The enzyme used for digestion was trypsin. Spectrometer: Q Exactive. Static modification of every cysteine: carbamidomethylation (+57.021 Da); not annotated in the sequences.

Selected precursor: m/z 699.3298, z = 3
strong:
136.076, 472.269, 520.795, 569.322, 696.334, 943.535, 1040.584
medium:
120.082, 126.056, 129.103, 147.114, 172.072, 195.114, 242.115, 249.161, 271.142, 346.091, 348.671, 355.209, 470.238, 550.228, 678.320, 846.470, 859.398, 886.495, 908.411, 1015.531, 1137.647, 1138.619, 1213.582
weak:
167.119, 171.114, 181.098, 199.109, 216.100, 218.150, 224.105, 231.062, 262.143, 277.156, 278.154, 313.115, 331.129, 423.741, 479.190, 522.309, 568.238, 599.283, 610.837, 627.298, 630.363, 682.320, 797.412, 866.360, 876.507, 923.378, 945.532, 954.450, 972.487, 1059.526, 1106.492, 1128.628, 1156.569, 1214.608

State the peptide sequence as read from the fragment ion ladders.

Given a precursor m/z of 699.3298 and a charge of 3+, the neutral mass equals 2094.968 Da.

y ladder (C-terminus first), start = water + proton (19.018):
y1 147.114: +128.096 = K
y2 218.150: +71.036 = A
y3 355.209: +137.059 = H
y4 470.238: +115.029 = D
y5 599.283: +129.045 = E
y6 696.334: +97.051 = P
y7 859.398: +163.064 = Y
y8 972.487: +113.089 = L/I
y9 1059.526: +87.039 = S
y10 1156.569: +97.043 = P
y11 1213.582: +57.013 = G
Final y -> MH+: 882.39 = unidentified residues

These singly charged ions give only part of the sequence: (882.39 Da)GPSLYPEDHAK. Mass does not tell L from I, so L stands for either.

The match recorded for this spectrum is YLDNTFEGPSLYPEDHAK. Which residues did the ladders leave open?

Gap 882.39 -> YLDNTFE (882.376)
Its calculated mass is 2094.953 Da, and the precursor gives 2094.968.

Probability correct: 0.99
Assigned peaks: 120.08 imm F; 129.10 y1-18; 136.08 imm Y; 147.11 y1; 216.10 int(NT); 218.15 y2; 224.11 int(GPS-18); 242.12 int(GPS); 249.16 a2; 277.16 b2; 313.12 int(DNT-18); 331.13 int(DNT); 348.67 y6(2+); 355.21 y3; 470.24 y4; 479.19 int(PEDH); 550.23 int(PEDHA); 599.28 y5; 678.32 y6-18; 696.33 y6; 859.40 y7; 866.36 b7-17; 923.38 b8-17; 972.49 y8; 1059.53 y9; 1106.49 b10-18; 1156.57 y10; 1213.58 y11